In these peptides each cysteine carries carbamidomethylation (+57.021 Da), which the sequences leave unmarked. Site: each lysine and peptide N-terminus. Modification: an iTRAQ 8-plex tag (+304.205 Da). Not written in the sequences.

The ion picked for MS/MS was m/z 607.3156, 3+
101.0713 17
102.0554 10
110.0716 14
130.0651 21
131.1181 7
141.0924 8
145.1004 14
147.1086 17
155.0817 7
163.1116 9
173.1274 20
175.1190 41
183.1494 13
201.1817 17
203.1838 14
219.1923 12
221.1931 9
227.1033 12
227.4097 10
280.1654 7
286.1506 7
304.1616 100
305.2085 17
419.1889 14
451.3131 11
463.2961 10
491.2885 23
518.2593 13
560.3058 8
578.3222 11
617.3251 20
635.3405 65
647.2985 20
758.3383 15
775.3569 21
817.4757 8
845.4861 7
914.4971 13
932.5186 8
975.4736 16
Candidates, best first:
- WSGPLSLQEVDER - confident, 99%
Monoisotopic mass: 1818.9419 Da
Mass error: -9.3 ppm
Share of listed intensity explained: 62%
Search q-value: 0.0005
Order not shown by the fragments: P4-L5
Labelled peaks: 101.0713 = immonium Q, 102.0554 = immonium E, 155.0817 = int(GP), 175.1190 = y1, 286.1506 = y2-H2O, 304.1616 = y2, 419.1889 = y3, 463.2961 = a1, 491.2885 = b1, 518.2593 = y4, 560.3058 = b2-H2O, 578.3222 = b2, 635.3405 = b3, 647.2985 = y5, 758.3383 = y6-NH3, 775.3569 = y6, 845.4861 = b5, 914.4971 = b6-H2O, 932.5186 = b6, 975.4736 = y8

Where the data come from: Organism(s): Capra hircus. Recorded for this sample: strain: Anhui white goat; material: ovary; itraq mix: prepubertal and pubertal ovaries. Enzymatic digestion was performed using trypsin. The instrument used was Q Exactive HF.